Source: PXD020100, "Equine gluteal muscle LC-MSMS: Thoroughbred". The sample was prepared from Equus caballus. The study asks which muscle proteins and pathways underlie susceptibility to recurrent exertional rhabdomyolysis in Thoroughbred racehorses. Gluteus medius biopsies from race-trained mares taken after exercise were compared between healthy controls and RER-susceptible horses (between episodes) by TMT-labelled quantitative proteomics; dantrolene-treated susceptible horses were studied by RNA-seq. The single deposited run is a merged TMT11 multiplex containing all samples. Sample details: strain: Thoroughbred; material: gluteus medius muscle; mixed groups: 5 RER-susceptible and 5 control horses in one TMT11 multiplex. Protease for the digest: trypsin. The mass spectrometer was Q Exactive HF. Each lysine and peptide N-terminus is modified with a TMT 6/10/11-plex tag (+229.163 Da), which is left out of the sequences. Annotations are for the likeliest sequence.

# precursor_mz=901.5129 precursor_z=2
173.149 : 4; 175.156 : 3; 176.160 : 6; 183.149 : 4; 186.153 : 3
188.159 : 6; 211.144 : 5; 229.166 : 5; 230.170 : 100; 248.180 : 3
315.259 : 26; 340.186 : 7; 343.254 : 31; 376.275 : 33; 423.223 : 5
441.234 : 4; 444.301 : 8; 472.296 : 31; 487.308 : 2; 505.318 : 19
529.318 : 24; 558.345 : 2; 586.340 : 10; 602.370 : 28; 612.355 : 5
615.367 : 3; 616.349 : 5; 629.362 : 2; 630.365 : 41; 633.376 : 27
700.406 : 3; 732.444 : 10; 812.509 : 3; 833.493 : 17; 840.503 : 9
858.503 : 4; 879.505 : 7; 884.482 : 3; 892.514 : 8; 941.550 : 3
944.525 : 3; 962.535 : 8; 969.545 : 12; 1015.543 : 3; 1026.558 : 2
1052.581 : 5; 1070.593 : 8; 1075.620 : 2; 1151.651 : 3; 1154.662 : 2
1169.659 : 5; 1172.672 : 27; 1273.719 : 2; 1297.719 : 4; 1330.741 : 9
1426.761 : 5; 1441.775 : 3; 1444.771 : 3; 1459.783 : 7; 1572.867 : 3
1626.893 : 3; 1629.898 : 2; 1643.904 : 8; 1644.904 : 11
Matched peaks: PL-CO internal = 183.149; PL internal = 211.144; intact tag = 230.170; a1 = 315.259; PLE internal = 340.186; b1 = 343.254; y1 = 376.275; TPLE internal = 441.234; a2 = 444.301; b2 = 472.296; y2-H2O = 487.308; y2 = 505.318; b3 = 529.318; a4 = 602.370; b4-H2O = 612.355; y3-H2O = 615.367; y3-NH3 = 616.349; b4 = 630.365; y3 = 633.376; y4 = 732.444; a6 = 812.509; y5 = 833.493; b6 = 840.503; p-H2O++ = 892.514; a7 = 941.550; y6-H2O = 944.525; y6 = 962.535; b7 = 969.545; b8-H2O = 1052.581; b8 = 1070.593; y7 = 1075.620; b9-H2O = 1151.651; y8-H2O = 1154.662; b9 = 1169.659; y8 = 1172.672; y9 = 1273.719; b10 = 1297.719; y10 = 1330.741; b11 = 1426.761; y11-H2O = 1441.775; y11 = 1459.783
Assignment: IEGTPLETVQEK
Probability correct: 99%
Alternatives: none
Monoisotopic mass: 1801.0239 Da
Species: Equus caballus
Precursor neutral mass: 1801.011 Da